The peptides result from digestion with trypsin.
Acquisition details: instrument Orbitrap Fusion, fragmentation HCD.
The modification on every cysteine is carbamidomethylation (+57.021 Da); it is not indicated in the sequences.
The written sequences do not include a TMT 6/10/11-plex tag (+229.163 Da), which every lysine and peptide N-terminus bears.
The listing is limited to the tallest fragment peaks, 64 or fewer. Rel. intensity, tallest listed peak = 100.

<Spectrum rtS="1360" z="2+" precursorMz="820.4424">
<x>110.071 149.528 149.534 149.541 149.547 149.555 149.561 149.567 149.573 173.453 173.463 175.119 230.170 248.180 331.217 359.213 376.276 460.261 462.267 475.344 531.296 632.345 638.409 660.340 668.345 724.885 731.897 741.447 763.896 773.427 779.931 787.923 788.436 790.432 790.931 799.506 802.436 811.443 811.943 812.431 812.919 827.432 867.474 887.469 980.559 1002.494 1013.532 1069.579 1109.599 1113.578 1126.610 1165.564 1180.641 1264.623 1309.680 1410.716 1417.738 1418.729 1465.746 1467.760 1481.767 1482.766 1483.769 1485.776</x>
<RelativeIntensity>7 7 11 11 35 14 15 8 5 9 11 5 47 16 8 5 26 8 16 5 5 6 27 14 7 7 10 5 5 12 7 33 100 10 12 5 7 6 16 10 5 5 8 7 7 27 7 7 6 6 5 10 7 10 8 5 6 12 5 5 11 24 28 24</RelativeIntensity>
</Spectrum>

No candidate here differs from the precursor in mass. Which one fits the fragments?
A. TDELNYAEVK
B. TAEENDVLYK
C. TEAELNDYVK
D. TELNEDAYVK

Best fit: C
b and y ions matched in the spectrum: 6 for A, 8 for B, 17 for C and 10 for D.

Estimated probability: 0.90
Fragment ions:
m/z 230.170: intact tag
m/z 331.217: b1
m/z 376.276: y1
m/z 460.261: b2
m/z 475.344: y2
m/z 531.296: b3
m/z 632.345: a4
m/z 638.409: y3
m/z 660.340: b4
m/z 773.427: b5
m/z 811.443: precursor-H2O²⁺
m/z 811.943: precursor-NH3²⁺
m/z 867.474: y5
m/z 887.469: b6
m/z 980.559: y6
m/z 1002.494: b7
m/z 1109.599: y7
m/z 1165.564: b8
m/z 1180.641: y8
m/z 1264.623: b9
m/z 1309.680: y9